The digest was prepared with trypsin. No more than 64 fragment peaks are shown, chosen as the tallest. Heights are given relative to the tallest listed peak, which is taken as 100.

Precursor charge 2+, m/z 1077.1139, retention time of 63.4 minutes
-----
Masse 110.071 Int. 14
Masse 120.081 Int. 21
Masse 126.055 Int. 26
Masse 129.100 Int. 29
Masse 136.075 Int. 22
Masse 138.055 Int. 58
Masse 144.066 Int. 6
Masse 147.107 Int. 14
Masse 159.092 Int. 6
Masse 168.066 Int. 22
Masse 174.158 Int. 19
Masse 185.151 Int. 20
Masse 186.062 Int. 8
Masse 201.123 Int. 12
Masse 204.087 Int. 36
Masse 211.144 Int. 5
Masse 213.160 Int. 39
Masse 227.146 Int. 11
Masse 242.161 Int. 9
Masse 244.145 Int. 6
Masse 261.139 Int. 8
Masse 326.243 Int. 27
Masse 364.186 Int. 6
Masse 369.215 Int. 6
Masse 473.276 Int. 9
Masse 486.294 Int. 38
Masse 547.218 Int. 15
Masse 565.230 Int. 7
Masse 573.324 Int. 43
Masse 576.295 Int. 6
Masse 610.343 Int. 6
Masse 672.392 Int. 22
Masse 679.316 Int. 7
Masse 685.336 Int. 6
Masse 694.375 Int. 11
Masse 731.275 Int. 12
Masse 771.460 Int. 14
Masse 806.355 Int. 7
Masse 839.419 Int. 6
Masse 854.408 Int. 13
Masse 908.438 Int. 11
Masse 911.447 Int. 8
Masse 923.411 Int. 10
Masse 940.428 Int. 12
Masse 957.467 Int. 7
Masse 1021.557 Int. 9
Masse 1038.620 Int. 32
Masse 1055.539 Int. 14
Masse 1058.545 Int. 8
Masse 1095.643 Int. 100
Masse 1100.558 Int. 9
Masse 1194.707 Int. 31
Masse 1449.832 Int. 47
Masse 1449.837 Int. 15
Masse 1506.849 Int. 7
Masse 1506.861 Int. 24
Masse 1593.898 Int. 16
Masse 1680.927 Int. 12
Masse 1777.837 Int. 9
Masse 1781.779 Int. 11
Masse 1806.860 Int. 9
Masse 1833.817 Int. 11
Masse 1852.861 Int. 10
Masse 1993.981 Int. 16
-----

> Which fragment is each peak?
486.294: y4 | 573.324: y5 | 672.392: y6 | 771.460: y7 | 1038.620: y10 | 1095.643: y11 | 1194.707: y12 | 1449.832: y15 | 1506.849: y16 | 1593.898: y17 | 1680.927: y18 | 213.160: b2 | 326.243: b3 | 201.123: TV internal | 120.081: imm(F)

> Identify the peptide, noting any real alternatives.
* VILFSSGPGTVGPGLVVSPELK - almost certain

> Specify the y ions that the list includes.
y4, y5, y6, y7, y10, y11, y12, y15, y16, y17 and y18.

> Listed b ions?
b2 and b3.

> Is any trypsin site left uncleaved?
No, none.

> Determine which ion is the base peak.
The peak at m/z 1095.643 is y11: the last 11 residues (GPGLVVSPELK), charge 1+.